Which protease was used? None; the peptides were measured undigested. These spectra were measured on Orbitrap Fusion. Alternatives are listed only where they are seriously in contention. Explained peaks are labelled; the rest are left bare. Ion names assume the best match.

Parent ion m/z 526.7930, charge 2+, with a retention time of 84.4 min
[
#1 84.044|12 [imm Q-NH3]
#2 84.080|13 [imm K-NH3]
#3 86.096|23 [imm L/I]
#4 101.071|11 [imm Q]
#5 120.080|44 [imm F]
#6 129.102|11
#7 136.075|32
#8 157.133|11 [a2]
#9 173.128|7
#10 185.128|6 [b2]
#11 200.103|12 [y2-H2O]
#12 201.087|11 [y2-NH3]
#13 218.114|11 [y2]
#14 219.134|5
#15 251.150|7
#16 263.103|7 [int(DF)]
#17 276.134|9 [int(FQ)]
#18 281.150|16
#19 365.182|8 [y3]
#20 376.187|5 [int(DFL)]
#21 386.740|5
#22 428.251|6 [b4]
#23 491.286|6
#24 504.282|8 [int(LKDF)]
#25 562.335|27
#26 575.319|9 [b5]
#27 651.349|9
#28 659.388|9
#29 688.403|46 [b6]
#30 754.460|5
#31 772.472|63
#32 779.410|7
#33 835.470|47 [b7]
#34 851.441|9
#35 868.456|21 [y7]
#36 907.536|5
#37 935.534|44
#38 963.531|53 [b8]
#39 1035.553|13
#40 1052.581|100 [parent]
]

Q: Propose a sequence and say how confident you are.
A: {"ALKDFLFQA": "99%"}
Probable second peptide in the scan: HLTPLPLYV [z=2] - b2 251.15, y2 281.15, y4 491.29, b5 562.34, b6 659.39, b7 772.47, b8 935.53